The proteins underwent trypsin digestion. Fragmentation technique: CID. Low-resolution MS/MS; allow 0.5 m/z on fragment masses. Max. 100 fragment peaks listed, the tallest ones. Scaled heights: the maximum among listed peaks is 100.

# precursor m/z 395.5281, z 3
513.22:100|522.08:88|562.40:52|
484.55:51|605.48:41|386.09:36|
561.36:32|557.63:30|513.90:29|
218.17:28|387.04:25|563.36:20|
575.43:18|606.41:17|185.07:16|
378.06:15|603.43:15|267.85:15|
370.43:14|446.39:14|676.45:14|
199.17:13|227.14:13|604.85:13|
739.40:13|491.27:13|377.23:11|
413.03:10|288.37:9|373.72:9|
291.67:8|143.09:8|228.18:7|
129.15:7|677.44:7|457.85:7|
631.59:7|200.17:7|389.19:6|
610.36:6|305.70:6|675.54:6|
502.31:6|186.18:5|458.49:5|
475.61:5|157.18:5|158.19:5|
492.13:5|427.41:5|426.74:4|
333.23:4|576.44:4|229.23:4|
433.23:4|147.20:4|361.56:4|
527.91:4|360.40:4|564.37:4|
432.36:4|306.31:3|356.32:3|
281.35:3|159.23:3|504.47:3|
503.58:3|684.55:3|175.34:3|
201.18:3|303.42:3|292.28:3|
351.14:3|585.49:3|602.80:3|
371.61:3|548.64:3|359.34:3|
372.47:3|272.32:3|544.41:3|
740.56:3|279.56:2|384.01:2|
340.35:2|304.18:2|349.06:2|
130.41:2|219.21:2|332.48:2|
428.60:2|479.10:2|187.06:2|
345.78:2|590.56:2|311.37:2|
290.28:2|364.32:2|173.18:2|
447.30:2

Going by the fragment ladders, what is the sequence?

Precursor neutral mass is 1183.562 Da (m/z 395.5281, charge state 3+).

Stepping through the y ions from the C-terminus, beginning from water plus a proton (19.018):
y1 147.20: +128.18 = K/Q
y2 218.17: +70.97 = A
y3 333.23: +115.06 = D
y4 446.39: +113.16 = L/I
y5 575.43: +129.04 = E
Step from the final y ion to the whole peptide (MH+): 609.14 = unidentified residues

b ions: N-terminus first, starting mass one proton (1.007):
b2 143.09: +142.08 = tentatively A + A
b(n) 610.36: +467.27 = unidentified residues
b(n) 739.40: +129.04 = E

Together the steps give [142.08][467.27]ELDA(K/Q), with each open stretch written as its mass. Each L may be isoleucine.

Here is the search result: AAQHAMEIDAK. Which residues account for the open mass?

AA weighs 142.074, for the gap of 142.08.
QHAM weighs 467.195, for the gap of 467.27.
Peptide mass: 1183.566 Da (calculated).

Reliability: 99%
Marked peaks:
- 143.09: b2
- 147.20: y1
- 218.17: y2
- 288.37: y5++
- 333.23: y3
- 370.43: b7++
- 446.39: y4
- 447.30: y4 isotope
- 484.55: b9++
- 522.08: y9++
- 557.63: y10++
- 575.43: y5
- 576.44: y5 isotope
- 610.36: b6
- 739.40: b7
- 740.56: b7 isotope